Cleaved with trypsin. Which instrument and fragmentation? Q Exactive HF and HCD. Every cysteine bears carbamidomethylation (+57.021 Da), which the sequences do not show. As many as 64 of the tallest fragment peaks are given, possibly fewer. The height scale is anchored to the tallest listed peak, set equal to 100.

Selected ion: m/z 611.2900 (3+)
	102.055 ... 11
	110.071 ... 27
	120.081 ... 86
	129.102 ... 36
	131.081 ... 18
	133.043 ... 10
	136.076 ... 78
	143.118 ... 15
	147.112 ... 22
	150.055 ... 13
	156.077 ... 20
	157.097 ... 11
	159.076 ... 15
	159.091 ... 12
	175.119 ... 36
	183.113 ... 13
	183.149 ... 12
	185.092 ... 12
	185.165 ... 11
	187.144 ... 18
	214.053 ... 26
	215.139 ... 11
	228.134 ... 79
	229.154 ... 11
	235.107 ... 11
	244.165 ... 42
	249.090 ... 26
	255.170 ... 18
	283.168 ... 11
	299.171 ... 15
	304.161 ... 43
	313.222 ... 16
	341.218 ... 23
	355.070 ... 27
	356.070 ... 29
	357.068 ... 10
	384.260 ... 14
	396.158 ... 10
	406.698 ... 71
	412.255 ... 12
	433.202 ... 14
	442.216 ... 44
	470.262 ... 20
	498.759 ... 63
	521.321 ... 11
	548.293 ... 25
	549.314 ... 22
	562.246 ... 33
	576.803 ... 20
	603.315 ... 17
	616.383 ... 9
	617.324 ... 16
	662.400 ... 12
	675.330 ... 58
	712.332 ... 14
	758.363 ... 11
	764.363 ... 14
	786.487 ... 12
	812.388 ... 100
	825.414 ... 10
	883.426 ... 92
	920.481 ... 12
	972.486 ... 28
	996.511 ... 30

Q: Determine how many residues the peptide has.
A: A total of 15 residues.

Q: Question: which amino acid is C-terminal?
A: K, that is, lysine.

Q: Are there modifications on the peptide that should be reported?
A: Yes. Present: oxidation on M10.

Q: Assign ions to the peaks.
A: 120.081 (immonium F); 136.076 (immonium Y); 244.165 (y2); 129.102 (y1-18); 147.112 (y1); 470.262 (y4); 131.081 (a2); 617.324 (y5); 159.076 (b2); 764.363 (y6); 758.363 (b7); 102.055 (immonium E)

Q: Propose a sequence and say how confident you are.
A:
  SAVKNEEYFM(ox)FPEPK (almost certain)

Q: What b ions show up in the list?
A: b2 and b7.

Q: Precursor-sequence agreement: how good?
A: A theoretical m/z of 611.2906 puts the error at -0.9 ppm.

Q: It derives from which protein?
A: Maternal embryonic leucine zipper kinase (MELK, Q14680), residues 431 to 445.